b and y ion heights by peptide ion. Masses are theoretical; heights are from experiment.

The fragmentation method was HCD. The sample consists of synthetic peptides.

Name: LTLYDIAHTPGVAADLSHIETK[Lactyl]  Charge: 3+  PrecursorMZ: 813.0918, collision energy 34
110.0706,229 y(1)^2+
215.1390,569 b(2)
328.2231,42 b(3)
350.1872,59 y(5)^2+
393.7032,44 y(6)^2+
449.2242,224 y(3)
450.2453,47 y(7)^2+
491.2864,27 b(4)
507.7588,51 y(8)^2+
543.2773,80 y(9)^2+
562.3083,205 y(4)
563.3006,49 b(10)^2+
578.7958,84 y(10)^2+
591.8113,26 b(11)^2+
606.3134,95 b(5)
641.3455,37 b(12)^2+
656.8408,23 y(12)^2+
699.3672,229 y(5)
705.3672,143 y(13)^2+
719.3974,16 b(6)
755.8910,93 y(14)^2+
786.3992,400 y(6)
790.4345,25 b(7)
824.4205,102 y(15)^2+
859.9390,72 y(16)^2+
899.4833,294 y(7)
916.4811,79 y(17)^2+
927.4935,80 b(8)
938.4836,25 b(18)^2+
973.9945,108 y(18)^2+
1014.5102,300 y(8)
1028.5411,187 b(9)
1055.5262,181 y(19)^2+
1085.5474,349 y(9)
1112.0682,179 y(20)^2+
1156.5845,358 y(10)
1162.5920,207 y(21)^2+
1182.6154,159 b(11)
1255.6528,24 y(11)
1281.6837,75 b(12)
1312.6743,119 y(12)
1352.7208,26 b(13)
1409.7271,1000 y(13)
1510.7748,193 y(14)
1538.7849,53 b(15)
1647.8336,52 y(15)
1718.8708,35 y(16)
1738.9010,16 b(17)

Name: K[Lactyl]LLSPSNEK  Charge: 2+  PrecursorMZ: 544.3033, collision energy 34
147.1128,151 y(1)
276.1554,33 y(2)
314.2074,425 b(2)
390.1983,87 y(3)
427.2915,222 b(3)
477.2303,86 y(4)
514.3235,33 b(4)
574.2831,843 y(5)
661.3151,605 y(6)
774.3992,1000 y(7)
887.4833,268 y(8)

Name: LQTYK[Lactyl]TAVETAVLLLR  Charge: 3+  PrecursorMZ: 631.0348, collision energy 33
175.1190,445 y(1)
242.1499,413 b(2)
288.2030,270 y(2)
343.1976,132 b(3)
353.6921,57 b(5)^2+
401.2871,501 y(3)
404.2160,64 b(6)^2+
439.7345,96 b(7)^2+
506.2609,37 b(4)
514.3712,938 y(4)
613.4396,1000 y(5)
684.4767,655 y(6)
706.3770,115 b(5)
785.5244,901 y(7)
807.4247,59 b(6)
878.4618,247 b(7)
914.5670,910 y(8)
977.5302,96 b(8)
1013.6354,309 y(9)
1084.6725,114 y(10)
1106.5729,52 b(9)
1185.7201,71 y(11)

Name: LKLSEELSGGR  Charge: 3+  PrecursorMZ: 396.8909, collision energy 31
175.1190,152 y(1)
188.6006,104 y(4)^2+
221.6548,7 b(4)^2+
232.1404,52 y(2)
242.1863,92 b(2)
286.1761,17 b(5)^2+
289.1619,371 y(3)
350.6974,25 b(6)^2+
355.2704,27 b(3)
376.1939,1000 y(4)
417.7012,1 y(8)^2+
442.3024,12 b(4)
450.7555,8 b(8)^2+
474.2433,6 y(9)^2+
489.2780,184 y(5)
538.2908,36 y(10)^2+
571.3450,32 b(5)
700.3876,222 b(6)
747.3632,14 y(7)
813.4716,23 b(7)
947.4792,1 y(9)

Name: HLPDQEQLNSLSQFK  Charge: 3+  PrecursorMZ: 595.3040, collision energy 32
147.1128,689 y(1)
251.1503,1000 b(2)
255.1396,261 y(4)^2+
294.1812,233 y(2)
311.6816,93 y(5)^2+
348.2030,34 b(3)
360.6692,104 b(6)^2+
412.2191,40 y(7)^2+
422.2398,114 y(3)
463.2299,78 b(4)
509.2718,146 y(4)
581.7780,67 b(10)^2+
591.2885,460 b(5)
597.3117,42 y(10)^2+
622.3559,117 y(5)
709.3879,407 y(6)
720.3311,210 b(6)
819.3995,586 b(14)^2+
823.4308,867 y(7)
848.3897,446 b(7)
936.5149,124 y(8)
961.4738,142 b(8)
1064.5735,38 y(9)
1162.5487,24 b(10)
1193.6161,13 y(10)

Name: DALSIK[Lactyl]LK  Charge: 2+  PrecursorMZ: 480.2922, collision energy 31
147.1128,128 y(1)
187.0713,580 b(2)
260.1969,157 y(2)
287.2021,15 y(4)^2+
300.1554,119 b(3)
330.7182,4 y(5)^2+
387.1874,46 b(4)
387.2602,45 y(6)^2+
460.3130,230 y(3)
500.2715,5 b(5)
573.3970,289 y(4)
660.4291,1000 y(5)
700.3876,3 b(6)
773.5131,416 y(6)
813.4716,1 b(7)
844.5502,2 y(7)

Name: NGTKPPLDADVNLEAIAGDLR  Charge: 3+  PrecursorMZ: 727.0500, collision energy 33
172.0717,81 b(2)
175.1190,249 y(1)
266.1479,28 y(5)^2+
273.1194,125 b(3)
288.2030,1000 y(2)
401.2143,60 b(4)
403.2299,51 y(3)
412.2191,23 b(8)^2+
460.2514,293 y(4)
505.2511,213 b(10)^2+
531.2885,554 y(5)
554.7853,66 b(11)^2+
611.8068,68 b(12)^2+
644.3726,452 y(6)
668.3488,134 b(13)^2+
715.4097,840 y(7)
823.4308,138 b(8)
844.4523,852 y(8)
894.4680,98 b(9)
957.5364,226 y(9)
1009.4949,762 b(10)
1071.5793,309 y(10)
1108.5634,174 b(11)
1222.6062,201 b(12)

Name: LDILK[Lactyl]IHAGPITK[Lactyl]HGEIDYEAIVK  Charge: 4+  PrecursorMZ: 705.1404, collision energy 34
147.1128,517 y(1)
229.1183,1000 b(2)
246.1812,672 y(2)
342.2024,340 b(3)
359.2653,183 y(3)
430.3024,218 y(4)
455.2864,78 b(4)
637.3248,396 y(11)^2+
684.0250,155 y(18)^3+
721.7197,79 y(19)^3+
722.4083,375 y(6)
737.3828,138 y(12)^2+
787.9067,154 y(13)^2+
788.4250,421 y(20)^3+
826.1197,364 y(21)^3+
837.4352,148 y(7)
863.8144,261 y(22)^3+
892.9751,144 y(15)^2+
902.1567,253 y(23)^3+
921.4858,283 y(16)^2+
934.5175,202 b(16)^2+
950.5193,188 y(8)
957.0044,514 y(17)^2+
1025.5338,600 y(18)^2+
1079.5619,105 y(9)
1082.0758,275 y(19)^2+
1136.5834,870 y(10)
1194.6259,78 b(20)^2+
1230.1445,65 b(21)^2+
1238.6759,76 y(21)^2+
1273.6423,345 y(11)
1574.8060,122 y(13)

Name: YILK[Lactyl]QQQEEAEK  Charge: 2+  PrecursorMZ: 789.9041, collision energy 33
147.1128,237 y(1)
276.1554,123 y(2)
277.1547,1000 b(2)
347.1925,230 y(3)
390.2387,95 b(3)
476.2351,214 y(4)
590.3548,58 b(4)
595.2884,87 y(9)^2+
605.2777,277 y(5)
733.3363,235 y(6)
861.3948,401 y(7)
989.4534,636 y(8)
1189.5696,629 y(9)
1302.6536,658 y(10)
1303.6528,423 b(10)